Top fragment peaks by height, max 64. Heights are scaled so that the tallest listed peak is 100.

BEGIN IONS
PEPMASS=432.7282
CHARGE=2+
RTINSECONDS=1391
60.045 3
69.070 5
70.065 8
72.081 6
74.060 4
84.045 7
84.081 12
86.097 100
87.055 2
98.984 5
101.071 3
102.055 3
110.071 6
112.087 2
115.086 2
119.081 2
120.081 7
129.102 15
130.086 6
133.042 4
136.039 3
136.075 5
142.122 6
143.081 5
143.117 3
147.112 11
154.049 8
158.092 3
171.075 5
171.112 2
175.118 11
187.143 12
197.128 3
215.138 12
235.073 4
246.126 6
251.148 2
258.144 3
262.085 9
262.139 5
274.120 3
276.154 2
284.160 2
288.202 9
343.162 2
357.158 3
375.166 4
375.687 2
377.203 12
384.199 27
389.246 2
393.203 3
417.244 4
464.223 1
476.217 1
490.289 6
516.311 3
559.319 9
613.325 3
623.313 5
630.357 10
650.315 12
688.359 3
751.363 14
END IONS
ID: ITC[+57.0215]ITEK - 0.99
Mods: carbamidomethylation on C3 | Explained intensity: 57% | Bonds covered: 6 of 6 | Measured neutral mass: 863.442 Da | Order taken from the database: none
Peak labels: 74.060 -> Imm-T | 84.045 -> Imm-E-H2O | 84.081 -> Imm-K-NH3 | 86.097 -> Imm-L/I | 102.055 -> Imm-E | 129.102 -> y1-H2O | 130.086 -> y1-NH3 | 133.042 -> Imm-C(cam) | 147.112 -> y1 | 187.143 -> a2 | 197.128 -> b2-H2O | 215.138 -> b2 | 246.126 -> internal C[+57.0215]I-CO | 258.144 -> y2-H2O | 262.085 -> internal TC[+57.0215] | 274.120 -> internal C[+57.0215]I | 276.154 -> y2 | 357.158 -> b3-H2O | 375.166 -> b3 | 377.203 -> y3 | 476.217 -> internal TC[+57.0215]IT | 490.289 -> y4 | 650.315 -> y5 | 751.363 -> y6

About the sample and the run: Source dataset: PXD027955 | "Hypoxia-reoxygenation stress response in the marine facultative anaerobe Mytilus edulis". In terms of species, the sample is from Mytilus edulis. The sample: material: digestive gland mitochondria; extract: phosphoprotein enrichment; treatment: normoxic control. Enzyme: trypsin. Instrument of acquisition: Q Exactive.